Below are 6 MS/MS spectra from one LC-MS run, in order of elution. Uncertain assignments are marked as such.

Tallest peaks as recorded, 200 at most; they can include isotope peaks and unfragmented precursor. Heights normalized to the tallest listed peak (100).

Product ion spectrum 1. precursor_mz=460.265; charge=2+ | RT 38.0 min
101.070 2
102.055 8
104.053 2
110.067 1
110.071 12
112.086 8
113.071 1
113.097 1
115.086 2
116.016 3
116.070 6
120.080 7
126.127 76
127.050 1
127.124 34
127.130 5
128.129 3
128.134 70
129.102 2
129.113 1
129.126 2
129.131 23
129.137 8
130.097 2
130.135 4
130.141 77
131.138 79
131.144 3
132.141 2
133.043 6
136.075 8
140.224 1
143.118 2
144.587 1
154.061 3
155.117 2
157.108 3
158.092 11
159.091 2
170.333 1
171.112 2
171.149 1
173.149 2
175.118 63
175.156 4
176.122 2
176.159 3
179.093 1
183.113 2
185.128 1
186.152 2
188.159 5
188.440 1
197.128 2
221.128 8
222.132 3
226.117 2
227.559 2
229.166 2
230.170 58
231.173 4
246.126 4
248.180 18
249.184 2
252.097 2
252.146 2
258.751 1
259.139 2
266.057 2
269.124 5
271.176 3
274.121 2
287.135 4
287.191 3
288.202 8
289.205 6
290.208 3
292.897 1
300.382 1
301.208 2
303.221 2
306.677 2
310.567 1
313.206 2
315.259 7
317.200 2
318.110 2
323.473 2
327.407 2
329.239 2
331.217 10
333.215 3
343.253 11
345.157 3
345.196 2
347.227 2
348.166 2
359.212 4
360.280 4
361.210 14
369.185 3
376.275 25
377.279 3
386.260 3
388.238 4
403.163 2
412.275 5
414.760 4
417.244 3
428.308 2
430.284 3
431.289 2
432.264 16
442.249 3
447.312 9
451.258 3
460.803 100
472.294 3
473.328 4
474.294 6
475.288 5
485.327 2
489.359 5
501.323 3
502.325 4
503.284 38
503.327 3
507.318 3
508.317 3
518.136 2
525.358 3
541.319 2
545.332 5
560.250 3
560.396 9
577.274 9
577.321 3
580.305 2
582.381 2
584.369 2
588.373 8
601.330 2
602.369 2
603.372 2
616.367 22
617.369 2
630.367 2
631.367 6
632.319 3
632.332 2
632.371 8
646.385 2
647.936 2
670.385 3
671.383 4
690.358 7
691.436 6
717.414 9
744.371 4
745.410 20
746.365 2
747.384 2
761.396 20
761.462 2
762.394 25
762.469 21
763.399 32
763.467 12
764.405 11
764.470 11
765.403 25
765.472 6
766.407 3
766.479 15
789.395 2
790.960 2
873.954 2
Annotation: none made
Top candidate: unassigned

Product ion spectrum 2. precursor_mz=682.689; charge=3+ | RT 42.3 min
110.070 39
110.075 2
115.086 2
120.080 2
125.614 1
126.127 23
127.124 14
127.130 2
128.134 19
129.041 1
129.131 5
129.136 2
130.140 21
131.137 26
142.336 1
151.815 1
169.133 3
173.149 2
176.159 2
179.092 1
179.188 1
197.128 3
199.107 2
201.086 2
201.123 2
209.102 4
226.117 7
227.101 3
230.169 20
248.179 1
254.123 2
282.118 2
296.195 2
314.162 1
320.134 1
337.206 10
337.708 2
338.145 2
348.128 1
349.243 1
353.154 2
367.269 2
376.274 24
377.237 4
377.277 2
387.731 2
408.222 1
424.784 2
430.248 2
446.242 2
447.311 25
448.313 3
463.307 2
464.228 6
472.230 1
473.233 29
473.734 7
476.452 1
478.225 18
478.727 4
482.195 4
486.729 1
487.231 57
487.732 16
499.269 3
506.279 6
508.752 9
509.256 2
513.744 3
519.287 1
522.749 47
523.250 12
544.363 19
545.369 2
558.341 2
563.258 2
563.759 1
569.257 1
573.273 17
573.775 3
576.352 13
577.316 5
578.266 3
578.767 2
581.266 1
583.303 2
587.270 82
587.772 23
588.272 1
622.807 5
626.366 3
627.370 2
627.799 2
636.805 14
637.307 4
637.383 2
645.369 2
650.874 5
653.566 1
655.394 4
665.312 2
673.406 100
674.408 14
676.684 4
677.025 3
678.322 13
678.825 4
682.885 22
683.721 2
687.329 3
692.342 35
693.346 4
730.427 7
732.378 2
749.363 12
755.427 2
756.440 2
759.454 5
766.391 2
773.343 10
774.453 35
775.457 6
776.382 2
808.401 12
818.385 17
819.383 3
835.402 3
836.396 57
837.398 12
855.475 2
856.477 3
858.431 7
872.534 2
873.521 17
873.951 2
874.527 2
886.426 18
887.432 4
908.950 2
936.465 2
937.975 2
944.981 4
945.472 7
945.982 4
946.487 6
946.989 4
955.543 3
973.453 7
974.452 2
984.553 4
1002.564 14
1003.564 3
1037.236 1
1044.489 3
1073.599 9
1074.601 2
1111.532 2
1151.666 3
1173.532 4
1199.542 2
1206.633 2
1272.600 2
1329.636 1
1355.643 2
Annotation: none made
Top candidate: unknown

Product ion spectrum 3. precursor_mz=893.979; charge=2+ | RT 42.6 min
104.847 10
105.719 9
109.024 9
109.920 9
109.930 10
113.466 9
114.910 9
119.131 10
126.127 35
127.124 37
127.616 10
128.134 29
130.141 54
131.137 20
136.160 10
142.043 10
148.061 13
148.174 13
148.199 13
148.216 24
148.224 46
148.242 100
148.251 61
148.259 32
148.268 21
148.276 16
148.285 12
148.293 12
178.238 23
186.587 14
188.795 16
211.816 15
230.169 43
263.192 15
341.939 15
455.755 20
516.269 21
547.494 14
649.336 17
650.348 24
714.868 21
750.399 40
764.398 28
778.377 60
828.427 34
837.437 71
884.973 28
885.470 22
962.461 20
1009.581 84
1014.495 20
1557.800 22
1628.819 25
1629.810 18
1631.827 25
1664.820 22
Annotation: 1009.581 is y10 | 649.336 is b5 | 778.377 is b6 | 516.269 is b8 2+ | 714.868 is b13 2+ | 764.398 is b14 2+ | 828.427 is b15 2+ | 1014.495 is b8-NH3 | 884.973 is prec-H2O 2+ | 230.169 is tag ion | 126.127 is reporter | 127.124 is reporter | 128.134 is reporter | 130.141 is reporter | 131.137 is reporter | 885.470 is prec-H2O 2+ M+1
Top candidate: [TMT6plex]-SGSTSEPRPAGATVQL - 0.70 or anything else - 0.30

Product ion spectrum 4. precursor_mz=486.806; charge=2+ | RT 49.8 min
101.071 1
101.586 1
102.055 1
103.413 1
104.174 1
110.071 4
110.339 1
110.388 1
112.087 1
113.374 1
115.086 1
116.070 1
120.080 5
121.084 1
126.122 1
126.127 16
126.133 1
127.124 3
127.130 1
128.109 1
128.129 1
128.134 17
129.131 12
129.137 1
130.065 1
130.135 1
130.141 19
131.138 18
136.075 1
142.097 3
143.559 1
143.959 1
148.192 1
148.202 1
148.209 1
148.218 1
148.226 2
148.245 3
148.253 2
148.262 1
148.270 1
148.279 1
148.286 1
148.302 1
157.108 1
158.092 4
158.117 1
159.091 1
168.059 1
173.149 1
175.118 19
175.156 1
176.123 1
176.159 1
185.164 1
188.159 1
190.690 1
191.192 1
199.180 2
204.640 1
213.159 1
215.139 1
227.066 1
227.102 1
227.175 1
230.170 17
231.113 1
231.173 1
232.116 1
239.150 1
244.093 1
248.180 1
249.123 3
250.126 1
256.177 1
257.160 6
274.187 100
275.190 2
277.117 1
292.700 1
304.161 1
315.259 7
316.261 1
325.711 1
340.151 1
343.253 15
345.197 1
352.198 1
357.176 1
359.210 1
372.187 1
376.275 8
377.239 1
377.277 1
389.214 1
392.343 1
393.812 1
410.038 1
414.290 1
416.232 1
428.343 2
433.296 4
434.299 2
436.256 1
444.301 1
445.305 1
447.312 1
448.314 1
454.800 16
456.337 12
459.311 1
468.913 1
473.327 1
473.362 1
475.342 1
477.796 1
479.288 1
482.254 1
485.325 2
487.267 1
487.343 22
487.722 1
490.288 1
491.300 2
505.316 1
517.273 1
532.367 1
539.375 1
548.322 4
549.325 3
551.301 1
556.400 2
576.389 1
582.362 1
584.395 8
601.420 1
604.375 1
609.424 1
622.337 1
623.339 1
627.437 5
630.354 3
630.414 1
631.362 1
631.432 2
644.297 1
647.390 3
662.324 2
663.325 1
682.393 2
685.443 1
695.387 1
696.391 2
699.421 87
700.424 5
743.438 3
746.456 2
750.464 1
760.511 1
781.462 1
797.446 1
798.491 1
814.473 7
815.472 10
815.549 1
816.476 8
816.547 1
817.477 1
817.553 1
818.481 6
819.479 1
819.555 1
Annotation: none made
Top candidate: unknown

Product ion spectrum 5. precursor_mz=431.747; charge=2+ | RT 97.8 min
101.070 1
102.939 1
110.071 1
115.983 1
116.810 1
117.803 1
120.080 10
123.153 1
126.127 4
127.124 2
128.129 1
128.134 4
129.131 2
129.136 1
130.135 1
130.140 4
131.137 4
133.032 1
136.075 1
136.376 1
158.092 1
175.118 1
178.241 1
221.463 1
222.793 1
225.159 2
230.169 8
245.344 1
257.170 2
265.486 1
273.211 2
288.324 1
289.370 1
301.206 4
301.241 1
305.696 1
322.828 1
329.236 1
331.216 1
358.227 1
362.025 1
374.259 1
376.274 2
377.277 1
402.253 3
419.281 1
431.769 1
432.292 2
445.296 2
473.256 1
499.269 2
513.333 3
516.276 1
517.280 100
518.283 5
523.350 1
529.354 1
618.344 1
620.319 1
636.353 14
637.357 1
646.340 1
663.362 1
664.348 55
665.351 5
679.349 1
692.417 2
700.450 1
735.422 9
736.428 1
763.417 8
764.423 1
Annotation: none made
Top candidate: not identified

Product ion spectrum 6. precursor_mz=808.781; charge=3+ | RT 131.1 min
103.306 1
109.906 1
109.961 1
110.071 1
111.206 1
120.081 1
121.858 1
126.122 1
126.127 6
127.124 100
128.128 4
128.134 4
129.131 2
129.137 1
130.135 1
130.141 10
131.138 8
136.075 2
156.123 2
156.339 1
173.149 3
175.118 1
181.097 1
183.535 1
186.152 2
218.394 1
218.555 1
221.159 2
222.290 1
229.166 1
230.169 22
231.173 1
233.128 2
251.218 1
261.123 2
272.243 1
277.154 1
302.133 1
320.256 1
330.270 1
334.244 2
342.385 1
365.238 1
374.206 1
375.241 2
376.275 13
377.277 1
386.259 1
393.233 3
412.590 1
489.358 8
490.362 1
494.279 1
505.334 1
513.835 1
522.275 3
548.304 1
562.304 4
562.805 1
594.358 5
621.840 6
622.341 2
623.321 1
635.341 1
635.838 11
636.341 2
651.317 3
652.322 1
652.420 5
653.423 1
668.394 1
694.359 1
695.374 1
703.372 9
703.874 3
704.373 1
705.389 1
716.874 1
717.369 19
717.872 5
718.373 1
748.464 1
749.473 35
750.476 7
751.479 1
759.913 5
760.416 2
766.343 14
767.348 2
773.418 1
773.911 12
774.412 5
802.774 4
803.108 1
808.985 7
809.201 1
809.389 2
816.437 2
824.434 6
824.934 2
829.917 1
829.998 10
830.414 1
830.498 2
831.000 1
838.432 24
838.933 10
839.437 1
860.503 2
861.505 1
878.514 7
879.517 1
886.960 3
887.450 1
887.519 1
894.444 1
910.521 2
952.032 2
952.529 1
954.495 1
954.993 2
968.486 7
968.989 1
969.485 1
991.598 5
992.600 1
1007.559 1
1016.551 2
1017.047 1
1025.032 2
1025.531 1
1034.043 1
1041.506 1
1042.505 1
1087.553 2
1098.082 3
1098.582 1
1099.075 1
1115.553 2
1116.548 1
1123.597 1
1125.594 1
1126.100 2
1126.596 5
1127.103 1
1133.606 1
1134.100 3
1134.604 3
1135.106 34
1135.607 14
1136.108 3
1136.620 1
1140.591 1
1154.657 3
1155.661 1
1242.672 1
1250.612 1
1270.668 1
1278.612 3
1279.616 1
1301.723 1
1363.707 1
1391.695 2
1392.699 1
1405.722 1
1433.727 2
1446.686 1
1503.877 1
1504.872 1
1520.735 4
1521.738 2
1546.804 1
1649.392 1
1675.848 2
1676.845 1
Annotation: none made
Top candidate: no reliable match

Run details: Taxonomy: Felis catus. Sample conditions: material: kidney cortex. Proteolysis: trypsin. The data come from Orbitrap Fusion Lumos.